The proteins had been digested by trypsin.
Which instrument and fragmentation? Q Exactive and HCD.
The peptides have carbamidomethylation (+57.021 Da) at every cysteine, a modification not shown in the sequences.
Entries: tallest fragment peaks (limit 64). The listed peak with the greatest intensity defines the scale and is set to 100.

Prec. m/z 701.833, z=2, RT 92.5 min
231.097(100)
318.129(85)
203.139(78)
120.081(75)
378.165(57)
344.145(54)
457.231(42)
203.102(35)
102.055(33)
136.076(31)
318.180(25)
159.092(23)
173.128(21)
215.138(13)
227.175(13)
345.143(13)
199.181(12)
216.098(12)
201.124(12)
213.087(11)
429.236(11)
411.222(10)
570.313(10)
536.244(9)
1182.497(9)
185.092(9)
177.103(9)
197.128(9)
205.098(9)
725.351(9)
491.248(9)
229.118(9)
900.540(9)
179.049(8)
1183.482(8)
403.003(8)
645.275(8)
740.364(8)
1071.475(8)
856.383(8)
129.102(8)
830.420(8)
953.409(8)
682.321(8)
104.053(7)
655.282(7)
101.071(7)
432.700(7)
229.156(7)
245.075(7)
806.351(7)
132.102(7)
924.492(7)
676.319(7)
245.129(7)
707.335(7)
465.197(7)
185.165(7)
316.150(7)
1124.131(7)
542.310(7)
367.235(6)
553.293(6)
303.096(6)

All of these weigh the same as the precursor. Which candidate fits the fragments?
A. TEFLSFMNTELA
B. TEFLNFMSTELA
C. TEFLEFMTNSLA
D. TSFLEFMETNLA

A; TEFLSFMNTELA.

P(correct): 99%
Interpreted peaks:
* 102.055 = imm(E)
* 104.053 = imm(M)
* 120.081 = imm(F)
* 203.102 = a2+
* 203.139 = y2+
* 213.087 = b2-H2O+
* 231.097 = b2+
* 378.165 = b3+
* 491.248 = b4+
* 707.335 = b6-H2O+
* 725.351 = b6+
* 856.383 = b7+
* 953.409 = b8-NH3+
* 1071.475 = b9+
* 1182.497 = b10-H2O+
* 1183.482 = b10-NH3+